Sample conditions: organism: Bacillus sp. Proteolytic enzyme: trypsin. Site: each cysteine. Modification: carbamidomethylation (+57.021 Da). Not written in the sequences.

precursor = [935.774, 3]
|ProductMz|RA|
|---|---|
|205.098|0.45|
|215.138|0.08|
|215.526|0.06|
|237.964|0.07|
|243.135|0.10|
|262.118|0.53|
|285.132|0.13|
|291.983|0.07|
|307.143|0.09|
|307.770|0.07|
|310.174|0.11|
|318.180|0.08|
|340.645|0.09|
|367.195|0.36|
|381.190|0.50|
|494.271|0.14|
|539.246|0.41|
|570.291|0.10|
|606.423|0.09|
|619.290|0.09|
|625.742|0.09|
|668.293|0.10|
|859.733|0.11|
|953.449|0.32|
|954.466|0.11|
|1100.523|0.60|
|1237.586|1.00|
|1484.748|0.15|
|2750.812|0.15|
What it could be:
- GFGFIEVEGGDDVFVHFTAIEGDGYK, 0.90
Calculated monoisotopic mass: 2804.2970 Da
Explained intensity: 70%
Observed mass: 2804.300 Da
Stretches of unproven order: G1-F2, F4-V15, T18-I20, G22-D23, Y25-K26
Peak identities:
205.098  b2
215.138  IE-CO internal
243.135  IE internal
262.118  b3
285.132  HF internal
310.174  y2
318.180  GFI internal
367.195  y3
539.246  y5
619.290  y11++
668.293  y6
953.449  y9
1100.523  y10
1237.586  y11